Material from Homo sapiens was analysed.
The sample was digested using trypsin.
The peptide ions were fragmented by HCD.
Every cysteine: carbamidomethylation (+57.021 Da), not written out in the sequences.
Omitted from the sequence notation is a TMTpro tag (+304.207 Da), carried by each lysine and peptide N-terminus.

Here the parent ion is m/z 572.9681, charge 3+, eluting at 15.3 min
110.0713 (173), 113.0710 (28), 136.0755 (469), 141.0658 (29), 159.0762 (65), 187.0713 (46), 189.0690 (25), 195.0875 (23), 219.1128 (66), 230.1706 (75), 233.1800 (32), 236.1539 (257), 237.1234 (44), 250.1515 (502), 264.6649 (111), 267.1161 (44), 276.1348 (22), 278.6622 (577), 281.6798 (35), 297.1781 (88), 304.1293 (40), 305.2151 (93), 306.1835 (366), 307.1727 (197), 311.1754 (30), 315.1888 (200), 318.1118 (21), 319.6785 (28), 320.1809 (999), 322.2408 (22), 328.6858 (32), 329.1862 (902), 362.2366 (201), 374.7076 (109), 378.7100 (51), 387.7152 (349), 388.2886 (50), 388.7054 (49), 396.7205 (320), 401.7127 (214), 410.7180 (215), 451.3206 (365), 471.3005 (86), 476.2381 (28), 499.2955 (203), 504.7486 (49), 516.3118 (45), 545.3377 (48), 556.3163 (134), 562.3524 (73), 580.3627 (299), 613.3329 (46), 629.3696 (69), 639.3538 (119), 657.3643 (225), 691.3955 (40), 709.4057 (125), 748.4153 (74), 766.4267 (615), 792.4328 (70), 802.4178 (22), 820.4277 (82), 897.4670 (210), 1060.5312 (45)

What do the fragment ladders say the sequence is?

The precursor's neutral mass is 1715.882 Da, given m/z 572.9681 and charge 3+.

From the C-terminus, the y series, with water plus one proton (19.018) as its origin:
y1 451.3206: +432.3028 = K(+304.21)
y2 580.3627: +129.0421 = E
y3 709.4057: +129.0430 = E
y4 766.4267: +57.0210 = G
y5 897.4670: +131.0403 = M
y6 1060.5312: +163.0642 = Y
Delta mass, final y ion to intact peptide (MH+): 656.36 = an unread stretch

Starting from a proton (1.007), the b series reads from the N-terminus:
b1 362.2366: +361.2293 = G with the terminal +304.21
b2 499.2955: +137.0589 = H
b3 556.3163: +57.0208 = G
b4 657.3643: +101.0480 = T
b5 820.4277: +163.0634 = Y

Record: peptide GHGTYMGEEK, matched; mass 1715.880 Da, calculated.

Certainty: near certain
Annotation:
451.3206  y1
580.3627  y2
709.4057  y3
766.4267  y4
897.4670  y5
1060.5312  y6
362.2366  b1
499.2955  b2
250.1515  b2++
556.3163  b3
278.6622  b3++
657.3643  b4
329.1862  b4++
820.4277  b5
410.7180  b5++
476.2381  b6++
504.7486  b7++
562.3524  y2-H2O
281.6798  y2-H2O++
691.3955  y3-H2O
748.4153  y4-H2O
374.7076  y4-H2O++
639.3538  b4-H2O
320.1809  b4-H2O++
802.4178  b5-H2O
401.7127  b5-H2O++
471.3005  a2
629.3696  a4
792.4328  a5
141.0658  internal GT-H2O
159.0762  internal GT
187.0713  internal GE
189.0690  internal MG
195.0875  internal HG
318.1118  internal MGE
110.0713  immonium H
136.0755  immonium Y
305.2151  tag ion